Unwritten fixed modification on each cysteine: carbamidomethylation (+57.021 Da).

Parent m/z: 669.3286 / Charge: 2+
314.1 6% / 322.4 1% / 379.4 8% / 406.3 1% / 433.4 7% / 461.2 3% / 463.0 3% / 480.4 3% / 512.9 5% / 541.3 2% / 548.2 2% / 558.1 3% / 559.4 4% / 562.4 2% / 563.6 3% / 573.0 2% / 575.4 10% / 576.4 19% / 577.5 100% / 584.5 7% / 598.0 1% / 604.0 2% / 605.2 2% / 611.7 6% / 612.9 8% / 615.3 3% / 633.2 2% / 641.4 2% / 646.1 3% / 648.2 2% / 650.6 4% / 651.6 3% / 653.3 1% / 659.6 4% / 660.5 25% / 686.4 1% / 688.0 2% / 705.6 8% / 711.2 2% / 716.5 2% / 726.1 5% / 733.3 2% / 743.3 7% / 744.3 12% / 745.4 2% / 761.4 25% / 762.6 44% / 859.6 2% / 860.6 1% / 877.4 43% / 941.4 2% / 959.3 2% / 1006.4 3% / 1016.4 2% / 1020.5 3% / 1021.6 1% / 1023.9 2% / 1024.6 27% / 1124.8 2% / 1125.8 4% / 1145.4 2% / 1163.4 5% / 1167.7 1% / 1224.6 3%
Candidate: IGE[Methyl]FDGQPTGFR, 0.90
PTMs: methylation on E3 | Chemical formula: C60H88N16O19 | Error: +1.1 ppm | Intensity explained: 77% | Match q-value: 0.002
Peak assignments: 314.1: b3 | 379.4: y3 | 433.4: a4 | 461.2: b4 | 480.4: y4 | 512.9: y9++ | 575.4: y10-H2O++ | 576.4: b5 | 577.5: y5 | 584.5: y10++ | 612.9: y11++ | 615.3: b6-H2O | 660.5: precursor-H2O++ | 705.6: y6 | 744.3: b7-NH3 or y7-H2O | 761.4: b7 | 762.6: y7 | 877.4: y8 | 1024.6: y9 | 1224.6: y11

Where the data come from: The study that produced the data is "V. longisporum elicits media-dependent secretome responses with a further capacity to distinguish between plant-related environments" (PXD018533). Organism of origin: Verticillium longisporum. Recorded for this sample: strain: Vl43; material: culture supernatant (exoproteome); medium: simulated xylem medium; time: 4 days in test medium after 4 days pre-culture. Protease used: trypsin. Acquisition: CID on LTQ Orbitrap Velos. Fragment m/z values are accurate only to about 0.5.